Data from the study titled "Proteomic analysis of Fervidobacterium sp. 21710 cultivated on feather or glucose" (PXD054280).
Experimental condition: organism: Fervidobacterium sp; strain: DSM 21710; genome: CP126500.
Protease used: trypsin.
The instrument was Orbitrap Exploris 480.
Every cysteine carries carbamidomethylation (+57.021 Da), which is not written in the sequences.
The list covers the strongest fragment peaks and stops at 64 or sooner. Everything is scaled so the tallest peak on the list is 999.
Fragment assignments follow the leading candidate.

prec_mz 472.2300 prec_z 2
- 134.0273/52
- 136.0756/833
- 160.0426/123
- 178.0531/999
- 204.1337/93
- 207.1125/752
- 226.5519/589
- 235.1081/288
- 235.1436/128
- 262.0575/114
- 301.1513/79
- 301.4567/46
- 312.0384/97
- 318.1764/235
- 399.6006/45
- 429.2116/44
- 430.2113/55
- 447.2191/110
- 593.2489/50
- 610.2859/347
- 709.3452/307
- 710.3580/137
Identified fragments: y2 +GK 204.13 | y3 +N 318.18 | y4 +E 447.22 | y5 +Y 610.29 | y6 +V 709.35 | b2 +AY 235.11 | y3-NH3 301.15 | y4-H2O 429.21 | y5-NH3 593.25 | a2 207.11 | immonium Y 136.08
Candidate sequences: {"AYVYENGK": 0.99}
Modified residues: none | Chemical formula: C43H62N10O14 | Monoisotopic mass: 942.4447 Da | Precursor mass error: +0.8 ppm | Residues the ladder does not order: A1-Y2, G7-K8